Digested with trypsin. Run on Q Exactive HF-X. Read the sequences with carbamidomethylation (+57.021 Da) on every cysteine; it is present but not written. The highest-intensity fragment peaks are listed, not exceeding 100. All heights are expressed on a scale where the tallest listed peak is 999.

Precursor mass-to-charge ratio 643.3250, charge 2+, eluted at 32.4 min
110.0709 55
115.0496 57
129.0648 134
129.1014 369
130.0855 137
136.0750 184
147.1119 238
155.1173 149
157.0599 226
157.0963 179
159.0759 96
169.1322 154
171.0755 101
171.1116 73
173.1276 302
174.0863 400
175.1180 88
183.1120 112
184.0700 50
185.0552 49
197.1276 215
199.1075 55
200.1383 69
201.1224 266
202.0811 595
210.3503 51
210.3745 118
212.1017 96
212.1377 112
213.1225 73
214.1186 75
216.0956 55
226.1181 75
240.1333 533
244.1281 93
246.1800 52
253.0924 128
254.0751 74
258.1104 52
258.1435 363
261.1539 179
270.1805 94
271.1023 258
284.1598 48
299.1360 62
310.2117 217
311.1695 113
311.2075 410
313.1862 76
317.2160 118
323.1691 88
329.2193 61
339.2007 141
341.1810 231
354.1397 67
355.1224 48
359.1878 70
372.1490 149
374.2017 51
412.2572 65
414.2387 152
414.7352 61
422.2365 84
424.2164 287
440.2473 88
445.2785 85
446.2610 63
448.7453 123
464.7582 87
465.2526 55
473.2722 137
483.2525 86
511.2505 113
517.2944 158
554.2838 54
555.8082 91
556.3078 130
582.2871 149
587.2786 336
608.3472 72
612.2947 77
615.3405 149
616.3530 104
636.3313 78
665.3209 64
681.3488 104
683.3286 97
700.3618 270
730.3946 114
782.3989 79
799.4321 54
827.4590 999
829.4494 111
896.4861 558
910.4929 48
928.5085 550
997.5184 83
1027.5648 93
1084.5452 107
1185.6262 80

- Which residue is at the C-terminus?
  Residue: lysine (K).

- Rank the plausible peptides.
  NSSTPVLYYNK (high)

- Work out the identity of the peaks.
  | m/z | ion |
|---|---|
| 147.1119 | y1 |
| 261.1539 | y2 |
| 424.2164 | y3 |
| 587.2786 | y4 |
| 700.3618 | y5 |
| 799.4321 | y6 |
| 896.4861 | y7 |
| 448.7453 | y7++ |
| 202.0811 | b2 |
| 129.1014 | y1-H2O |
| 130.0855 | y1-NH3 |
| 244.1281 | y2-NH3 |
| 782.3989 | y6-NH3 |
| 184.0700 | b2-H2O |
| 185.0552 | b2-NH3 |
| 271.1023 | b3-H2O |
| 372.1490 | b4-H2O |
| 681.3488 | b7-H2O |
| 174.0863 | a2 |
| 310.2117 | internal PVL |
| 473.2722 | internal PVLY |
| 636.3313 | internal PVLYY |
| 136.0750 | imm(Y) |